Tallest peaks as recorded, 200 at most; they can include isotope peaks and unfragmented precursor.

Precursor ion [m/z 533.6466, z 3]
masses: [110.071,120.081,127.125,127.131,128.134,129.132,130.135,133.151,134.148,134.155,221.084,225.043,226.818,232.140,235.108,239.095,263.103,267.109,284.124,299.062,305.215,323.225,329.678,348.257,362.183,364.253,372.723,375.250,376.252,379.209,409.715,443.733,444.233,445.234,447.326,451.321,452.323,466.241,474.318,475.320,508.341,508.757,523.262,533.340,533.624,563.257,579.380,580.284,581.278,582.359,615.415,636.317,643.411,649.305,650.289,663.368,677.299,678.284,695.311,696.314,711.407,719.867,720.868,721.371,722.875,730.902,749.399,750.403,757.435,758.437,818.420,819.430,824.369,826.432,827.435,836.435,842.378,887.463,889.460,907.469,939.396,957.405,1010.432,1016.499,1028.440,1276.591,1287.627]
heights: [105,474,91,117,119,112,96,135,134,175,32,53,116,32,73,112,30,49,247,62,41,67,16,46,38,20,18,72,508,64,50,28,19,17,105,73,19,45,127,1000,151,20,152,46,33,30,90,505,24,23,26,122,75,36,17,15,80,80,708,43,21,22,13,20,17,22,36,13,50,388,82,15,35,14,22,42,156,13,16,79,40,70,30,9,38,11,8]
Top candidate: [TMTpro]-SEDISALAGK[TMTpro]
Certainty: probable
Alternatives: none
Monoisotopic mass: 1597.9172 Da; Mass error: +0.5 ppm; Intensity explained: 21%; Bond coverage: 7 of 9; Stretches of unproven order: S1-D3
Peak annotations: 127.125 [reporter], 127.131 [reporter], 128.134 [reporter], 129.132 [reporter], 130.135 [reporter], 133.151 [reporter], 134.148 [reporter], 134.155 [reporter], 305.215 [cleaved tag], 364.253 [a1], 451.321 [y1], 452.323 [y1 13C], 508.341 [y2], 579.380 [y3], 636.317 [b3], 749.399 [b4], 750.403 [b4 13C], 818.420 [b5-H2O], 819.430 [b5-H2O 13C], 836.435 [b5], 889.460 [b6-H2O], 907.469 [b6]

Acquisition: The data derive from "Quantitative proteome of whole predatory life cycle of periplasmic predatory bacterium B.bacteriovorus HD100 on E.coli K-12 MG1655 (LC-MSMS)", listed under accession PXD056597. Organism(s): Bdellovibrio bacteriovorus HD100. Sample conditions: strain: HD100 and K-12 MG1655; material: cell pellet; genotype: wild type; medium: Ca/HEPES buffer. Digestion: trypsin. Data were collected on Orbitrap Fusion Lumos.